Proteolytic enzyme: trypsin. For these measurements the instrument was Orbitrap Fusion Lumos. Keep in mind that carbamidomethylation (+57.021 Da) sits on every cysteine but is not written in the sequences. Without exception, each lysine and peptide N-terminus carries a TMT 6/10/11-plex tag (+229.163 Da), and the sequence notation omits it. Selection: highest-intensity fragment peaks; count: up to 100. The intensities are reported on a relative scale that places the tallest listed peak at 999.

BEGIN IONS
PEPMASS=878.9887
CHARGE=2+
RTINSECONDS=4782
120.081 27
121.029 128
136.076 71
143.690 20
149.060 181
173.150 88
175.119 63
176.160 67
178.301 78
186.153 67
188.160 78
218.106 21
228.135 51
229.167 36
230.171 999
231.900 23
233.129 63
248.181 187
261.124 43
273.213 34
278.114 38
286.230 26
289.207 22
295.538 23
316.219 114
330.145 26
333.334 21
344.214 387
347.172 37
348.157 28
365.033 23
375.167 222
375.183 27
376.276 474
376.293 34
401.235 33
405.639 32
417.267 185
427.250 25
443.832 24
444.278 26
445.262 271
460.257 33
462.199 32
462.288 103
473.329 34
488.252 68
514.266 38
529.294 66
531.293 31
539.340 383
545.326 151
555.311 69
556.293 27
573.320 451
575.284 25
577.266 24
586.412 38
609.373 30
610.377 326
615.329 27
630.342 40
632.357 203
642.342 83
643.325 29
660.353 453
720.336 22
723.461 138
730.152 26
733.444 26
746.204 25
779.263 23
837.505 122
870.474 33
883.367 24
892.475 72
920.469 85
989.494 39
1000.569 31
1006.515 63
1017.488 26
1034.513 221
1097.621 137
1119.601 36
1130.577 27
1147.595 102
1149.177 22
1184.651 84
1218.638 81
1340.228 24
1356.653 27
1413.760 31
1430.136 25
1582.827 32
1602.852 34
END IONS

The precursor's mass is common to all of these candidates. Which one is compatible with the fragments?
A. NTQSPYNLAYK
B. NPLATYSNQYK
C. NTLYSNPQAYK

NTQSPYNLAYK, listed as A. b and y ions with a match: 17 for A, 5 for B and 8 for C.

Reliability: 99%
Identified fragments: [(136.076, "imm. Y"), (228.135, "internal NL"), (230.171, "tag ion"), (233.129, "internal PY-CO"), (261.124, "internal PY"), (278.114, "internal YN"), (316.219, "a(1)"), (330.145, "internal SPY-H2O"), (344.214, "b(1)"), (348.157, "internal SPY"), (375.167, "internal PYN"), (376.276, "y(1)"), (417.267, "a(2)"), (427.250, "b(2)-H2O"), (445.262, "b(2)"), (462.199, "internal SPYN"), (488.252, "internal PYNL"), (539.340, "y(2)"), (545.326, "a(3)"), (555.311, "b(3)-H2O"), (556.293, "b(3)-NH3"), (573.320, "b(3)"), (610.377, "y(3)"), (632.357, "a(4)"), (642.342, "b(4)-H2O"), (643.325, "b(4)-NH3"), (660.353, "b(4)"), (723.461, "y(4)"), (837.505, "y(5)"), (870.474, "p-NH3++"), (892.475, "a(6)"), (920.469, "b(6)"), (1000.569, "y(6)"), (1006.515, "a(7)"), (1017.488, "b(7)-NH3"), (1034.513, "b(7)"), (1097.621, "y(7)"), (1119.601, "a(8)"), (1130.577, "b(8)-NH3"), (1147.595, "b(8)"), (1184.651, "y(8)"), (1218.638, "b(9)"), (1413.760, "y(10)")]